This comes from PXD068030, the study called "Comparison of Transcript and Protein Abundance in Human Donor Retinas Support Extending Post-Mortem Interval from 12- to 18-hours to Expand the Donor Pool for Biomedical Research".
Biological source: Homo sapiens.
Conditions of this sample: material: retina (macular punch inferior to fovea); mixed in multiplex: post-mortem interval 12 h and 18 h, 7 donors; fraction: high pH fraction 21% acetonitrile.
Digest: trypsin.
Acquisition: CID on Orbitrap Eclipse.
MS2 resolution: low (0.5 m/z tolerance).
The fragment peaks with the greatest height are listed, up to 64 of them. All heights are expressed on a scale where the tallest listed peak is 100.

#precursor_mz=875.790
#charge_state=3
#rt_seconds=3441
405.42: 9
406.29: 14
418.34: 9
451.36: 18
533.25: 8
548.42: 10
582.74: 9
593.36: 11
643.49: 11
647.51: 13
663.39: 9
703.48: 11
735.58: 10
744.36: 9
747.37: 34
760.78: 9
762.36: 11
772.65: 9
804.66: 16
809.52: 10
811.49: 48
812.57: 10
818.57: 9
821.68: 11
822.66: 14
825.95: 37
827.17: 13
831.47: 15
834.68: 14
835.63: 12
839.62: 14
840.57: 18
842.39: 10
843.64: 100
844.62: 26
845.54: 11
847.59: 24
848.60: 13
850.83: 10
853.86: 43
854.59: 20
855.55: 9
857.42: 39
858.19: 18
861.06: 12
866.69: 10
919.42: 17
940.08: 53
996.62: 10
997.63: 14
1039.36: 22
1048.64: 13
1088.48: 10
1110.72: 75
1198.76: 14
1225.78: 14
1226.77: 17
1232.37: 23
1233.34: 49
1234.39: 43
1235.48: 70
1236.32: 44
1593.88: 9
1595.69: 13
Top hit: [TMTpro]-TPEDGDYSYEIIEK[TMTpro]TTR
How sure: firm
Other contenders: nothing close
Theoretical neutral mass: 2624.3467 Da | Share of listed intensity explained: 22% | Organism: Homo sapiens | Order not fixed by the main ion series: P2-E3, G5-D6, S8-Y9, E10-E13, K14-R17
Fragment ions:
m/z 405.42: y4++
m/z 406.29: b1
m/z 647.51: y8++
m/z 747.37: b4
m/z 772.65: y10++
m/z 809.52: y4
m/z 853.86: y11++
m/z 919.42: b6
m/z 940.08: y13++
m/z 997.63: y14++
m/z 1110.72: y16++